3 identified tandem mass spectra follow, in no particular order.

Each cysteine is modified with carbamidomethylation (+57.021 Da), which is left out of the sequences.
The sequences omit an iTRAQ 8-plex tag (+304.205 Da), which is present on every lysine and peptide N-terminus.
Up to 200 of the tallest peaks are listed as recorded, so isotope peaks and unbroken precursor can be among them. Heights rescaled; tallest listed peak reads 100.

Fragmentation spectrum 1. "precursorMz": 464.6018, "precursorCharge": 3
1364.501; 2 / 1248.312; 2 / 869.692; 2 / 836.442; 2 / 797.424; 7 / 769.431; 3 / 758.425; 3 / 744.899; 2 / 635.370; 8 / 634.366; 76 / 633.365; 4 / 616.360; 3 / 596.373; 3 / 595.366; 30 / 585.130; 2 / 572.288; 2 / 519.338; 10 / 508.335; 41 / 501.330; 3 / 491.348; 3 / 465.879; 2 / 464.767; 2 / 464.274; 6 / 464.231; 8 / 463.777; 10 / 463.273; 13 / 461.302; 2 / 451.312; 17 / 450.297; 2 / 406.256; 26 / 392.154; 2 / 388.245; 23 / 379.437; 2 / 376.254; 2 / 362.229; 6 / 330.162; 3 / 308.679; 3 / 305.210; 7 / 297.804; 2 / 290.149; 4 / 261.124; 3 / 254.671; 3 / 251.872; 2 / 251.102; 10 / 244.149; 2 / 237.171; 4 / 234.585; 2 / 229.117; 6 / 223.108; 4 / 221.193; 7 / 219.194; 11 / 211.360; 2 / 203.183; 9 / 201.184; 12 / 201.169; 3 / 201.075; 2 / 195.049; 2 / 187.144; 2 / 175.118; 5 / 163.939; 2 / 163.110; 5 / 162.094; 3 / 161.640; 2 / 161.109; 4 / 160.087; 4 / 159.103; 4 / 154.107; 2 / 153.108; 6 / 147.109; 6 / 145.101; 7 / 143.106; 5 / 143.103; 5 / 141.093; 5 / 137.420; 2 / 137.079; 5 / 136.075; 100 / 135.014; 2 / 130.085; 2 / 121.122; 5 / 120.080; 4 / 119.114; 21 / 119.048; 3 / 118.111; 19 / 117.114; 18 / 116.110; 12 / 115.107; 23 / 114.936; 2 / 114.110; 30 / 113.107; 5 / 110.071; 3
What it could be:
1. TIDYSGK: 0.99
Elemental formula: C48[13C]14H102N14[15N]2O19
Order taken from the database: none
Identified fragments: 113.107 tag reporter, 114.110 tag reporter, 115.107 tag reporter, 116.110 tag reporter, 117.114 tag reporter, 118.111 tag reporter, 119.114 tag reporter, 121.122 tag reporter, 136.075 imm. Y, 137.079 imm. Y isotope, 223.108 int. YS-CO, 229.117 int. ID, 251.102 int. YS, 254.671 y2^2, 305.210 tag ion, 406.256 b1, 451.312 y1, 491.348 a2, 501.330 b2-H2O, 508.335 y2, 519.338 b2, 595.366 y3, 596.373 y3 isotope, 616.360 b3-H2O, 634.366 b3, 635.370 b3 isotope, 758.425 y4, 769.431 a4, 797.424 b4

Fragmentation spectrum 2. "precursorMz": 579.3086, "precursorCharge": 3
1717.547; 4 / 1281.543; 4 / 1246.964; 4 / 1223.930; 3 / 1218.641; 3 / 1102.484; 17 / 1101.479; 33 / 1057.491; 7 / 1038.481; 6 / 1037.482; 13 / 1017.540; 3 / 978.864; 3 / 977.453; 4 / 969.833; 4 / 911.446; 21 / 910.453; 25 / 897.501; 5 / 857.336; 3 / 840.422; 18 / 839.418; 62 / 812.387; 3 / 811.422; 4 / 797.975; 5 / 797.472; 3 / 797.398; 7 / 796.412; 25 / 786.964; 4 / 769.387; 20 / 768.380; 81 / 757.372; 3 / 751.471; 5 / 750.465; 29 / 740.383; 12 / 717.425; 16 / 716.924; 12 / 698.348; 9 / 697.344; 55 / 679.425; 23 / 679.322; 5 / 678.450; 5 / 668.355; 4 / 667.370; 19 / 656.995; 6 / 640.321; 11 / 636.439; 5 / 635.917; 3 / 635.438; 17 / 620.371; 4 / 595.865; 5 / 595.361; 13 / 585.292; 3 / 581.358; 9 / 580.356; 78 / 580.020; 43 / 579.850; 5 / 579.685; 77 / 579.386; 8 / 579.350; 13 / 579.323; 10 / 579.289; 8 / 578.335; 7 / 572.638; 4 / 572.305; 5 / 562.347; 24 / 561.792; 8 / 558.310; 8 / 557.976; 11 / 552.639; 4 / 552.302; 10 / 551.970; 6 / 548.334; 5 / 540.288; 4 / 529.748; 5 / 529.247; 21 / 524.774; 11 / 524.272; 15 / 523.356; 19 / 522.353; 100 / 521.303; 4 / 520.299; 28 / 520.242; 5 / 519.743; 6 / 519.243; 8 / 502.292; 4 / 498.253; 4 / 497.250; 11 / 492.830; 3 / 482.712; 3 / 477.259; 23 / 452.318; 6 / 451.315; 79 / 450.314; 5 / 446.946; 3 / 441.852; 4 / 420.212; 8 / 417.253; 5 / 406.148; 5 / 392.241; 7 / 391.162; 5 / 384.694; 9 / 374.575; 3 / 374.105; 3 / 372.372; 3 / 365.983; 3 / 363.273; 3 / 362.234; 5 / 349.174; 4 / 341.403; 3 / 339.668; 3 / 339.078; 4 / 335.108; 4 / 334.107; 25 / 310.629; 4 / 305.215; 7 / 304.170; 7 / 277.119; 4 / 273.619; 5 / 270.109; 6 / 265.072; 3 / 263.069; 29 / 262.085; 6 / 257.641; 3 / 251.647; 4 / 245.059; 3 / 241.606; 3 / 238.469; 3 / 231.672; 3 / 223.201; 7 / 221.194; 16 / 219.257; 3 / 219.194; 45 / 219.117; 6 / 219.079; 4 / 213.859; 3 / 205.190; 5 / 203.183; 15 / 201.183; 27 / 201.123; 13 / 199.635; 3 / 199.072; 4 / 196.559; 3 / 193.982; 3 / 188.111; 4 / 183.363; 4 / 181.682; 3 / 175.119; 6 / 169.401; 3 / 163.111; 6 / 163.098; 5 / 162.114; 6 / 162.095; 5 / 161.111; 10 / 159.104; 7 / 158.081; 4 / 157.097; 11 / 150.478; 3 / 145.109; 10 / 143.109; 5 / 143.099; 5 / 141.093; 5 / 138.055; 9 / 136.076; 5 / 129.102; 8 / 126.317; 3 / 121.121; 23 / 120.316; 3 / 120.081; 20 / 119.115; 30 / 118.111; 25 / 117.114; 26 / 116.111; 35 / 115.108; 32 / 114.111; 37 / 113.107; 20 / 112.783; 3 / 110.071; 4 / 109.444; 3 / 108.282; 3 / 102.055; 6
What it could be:
1. GDYGAAM[Oxidation]DIAK: 0.99
Elemental formula: C61[13C]14H122N18[15N]2O24S
Order taken from the database: none
Identified fragments: 113.107 tag reporter, 114.111 tag reporter, 115.108 tag reporter, 116.111 tag reporter, 117.114 tag reporter, 118.111 tag reporter, 119.115 tag reporter, 121.121 tag reporter, 136.076 imm. Y, 219.079 int. AM[Oxidation], 263.069 int. M[Oxidation]D, 305.215 tag ion, 334.107 int. AM[Oxidation]D, 335.108 int. AM[Oxidation]D isotope, 362.234 b1, 451.315 y1, 452.318 y1 isotope, 477.259 b2, 522.353 y2, 523.356 y2 isotope, 540.288 y8-NH3^2, 557.976 p-CH4SO^3, 558.310 p-CH4SO^3 isotope, 635.438 y3, 636.439 y3 isotope, 640.321 b3, 697.344 b4, 698.348 b4 isotope, 740.383 a5, 750.465 y4, 751.471 y4 isotope, 768.380 b5, 769.387 b5 isotope, 811.422 a6, 839.418 b6, 840.422 b6 isotope, 897.501 y5, 1037.482 b8-CH4SO, 1038.481 b8-CH4SO isotope, 1101.479 b8, 1102.484 b8 isotope

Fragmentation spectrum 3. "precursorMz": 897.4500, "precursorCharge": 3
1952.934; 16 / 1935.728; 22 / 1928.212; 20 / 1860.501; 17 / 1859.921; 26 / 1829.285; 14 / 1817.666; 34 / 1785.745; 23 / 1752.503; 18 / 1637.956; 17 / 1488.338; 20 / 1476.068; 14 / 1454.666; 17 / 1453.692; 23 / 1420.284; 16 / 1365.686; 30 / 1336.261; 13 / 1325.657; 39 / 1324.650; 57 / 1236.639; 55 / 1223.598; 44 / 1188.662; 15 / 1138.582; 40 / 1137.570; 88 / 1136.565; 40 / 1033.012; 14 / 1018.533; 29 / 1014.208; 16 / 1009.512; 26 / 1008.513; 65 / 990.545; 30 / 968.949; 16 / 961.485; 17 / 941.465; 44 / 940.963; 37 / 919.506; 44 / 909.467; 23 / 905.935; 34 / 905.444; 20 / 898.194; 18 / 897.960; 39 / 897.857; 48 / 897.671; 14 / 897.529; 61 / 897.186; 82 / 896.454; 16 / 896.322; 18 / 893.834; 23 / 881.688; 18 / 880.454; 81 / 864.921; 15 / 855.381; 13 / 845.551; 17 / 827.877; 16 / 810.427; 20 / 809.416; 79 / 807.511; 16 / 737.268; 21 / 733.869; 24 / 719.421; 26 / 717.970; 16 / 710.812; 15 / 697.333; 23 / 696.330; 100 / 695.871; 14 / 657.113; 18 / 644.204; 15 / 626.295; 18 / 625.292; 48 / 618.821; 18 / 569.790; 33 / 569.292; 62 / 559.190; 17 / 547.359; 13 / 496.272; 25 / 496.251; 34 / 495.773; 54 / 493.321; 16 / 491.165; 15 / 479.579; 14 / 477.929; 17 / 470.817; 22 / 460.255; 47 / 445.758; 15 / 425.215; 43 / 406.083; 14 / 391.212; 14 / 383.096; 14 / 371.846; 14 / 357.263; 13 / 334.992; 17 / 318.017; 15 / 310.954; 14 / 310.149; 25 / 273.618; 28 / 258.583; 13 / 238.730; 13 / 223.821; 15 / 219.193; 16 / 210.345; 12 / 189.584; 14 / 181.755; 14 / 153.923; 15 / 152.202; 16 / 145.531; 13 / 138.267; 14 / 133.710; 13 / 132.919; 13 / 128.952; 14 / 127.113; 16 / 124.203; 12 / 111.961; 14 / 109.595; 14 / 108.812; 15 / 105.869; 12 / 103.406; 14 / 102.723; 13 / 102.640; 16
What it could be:
1. EVSVAEAM[Oxidation]VETSQQAIAEASYR isolated at M+1: 0.98
Elemental formula: C106[13C]7H185N30[15N]O42S
Order taken from the database: E1-V4, A5-E6, S20-R22
Identified fragments: 425.215 y3, 496.251 y4, 625.292 y5, 626.295 y5 isotope, 696.330 y6, 697.333 y6 isotope, 719.421 b4, 809.416 y7, 810.427 y7 isotope, 880.454 y8, 919.506 b6, 990.545 b7, 1008.513 y9, 1009.512 y9 isotope, 1136.565 y10, 1137.570 b8, 1138.582 b8 isotope, 1223.598 y11, 1236.639 b9, 1324.650 y12, 1325.657 y12 isotope, 1365.686 b10, 1453.692 y13

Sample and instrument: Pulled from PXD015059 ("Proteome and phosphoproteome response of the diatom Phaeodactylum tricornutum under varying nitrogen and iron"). The sample was sourced from Phaeodactylum tricornutum. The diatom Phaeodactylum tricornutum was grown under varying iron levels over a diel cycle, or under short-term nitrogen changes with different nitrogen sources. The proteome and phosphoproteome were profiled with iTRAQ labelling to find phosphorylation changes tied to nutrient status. MS used: LTQ Orbitrap Velos.